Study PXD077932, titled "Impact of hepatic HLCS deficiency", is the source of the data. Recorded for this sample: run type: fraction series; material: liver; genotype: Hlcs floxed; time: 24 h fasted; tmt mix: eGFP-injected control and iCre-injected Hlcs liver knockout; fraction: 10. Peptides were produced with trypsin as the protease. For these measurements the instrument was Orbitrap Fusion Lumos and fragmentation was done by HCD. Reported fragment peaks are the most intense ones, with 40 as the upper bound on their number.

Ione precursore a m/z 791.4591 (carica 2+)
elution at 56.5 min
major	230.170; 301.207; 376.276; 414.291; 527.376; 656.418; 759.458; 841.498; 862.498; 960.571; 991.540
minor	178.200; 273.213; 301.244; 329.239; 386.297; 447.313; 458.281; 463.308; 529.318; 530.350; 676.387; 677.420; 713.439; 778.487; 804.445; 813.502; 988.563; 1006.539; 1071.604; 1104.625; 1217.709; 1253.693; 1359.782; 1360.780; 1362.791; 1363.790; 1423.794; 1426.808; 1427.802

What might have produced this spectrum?
[+229.1629]-ALIEGQFM[+15.9949]AK[+229.1629] [99%]

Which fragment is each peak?
y1 376.276, y2 447.313, b1 301.207, b2 414.291, b3 527.376, b4 656.418, b5 713.439, b6 841.498, b7 988.563, y3-64 530.350, y4-64 677.420, y6-64 862.498, y7-64 991.540, y8-64 1104.625, y9-64 1217.709, b8-64 1071.604, a1 273.213, a2 386.297, a6 813.502, a7 960.571, parent-64^2+ 759.458, whole tag 230.170
Probably co-isolated: [+229.1629]-VEAFQTTISK[+229.1629], charge 2, m/z 791.47; its peaks: b2 458.281, y2 463.308, b3 529.318, b4 676.387, y5 778.487, b5 804.445, b7 1006.539, y9 1253.693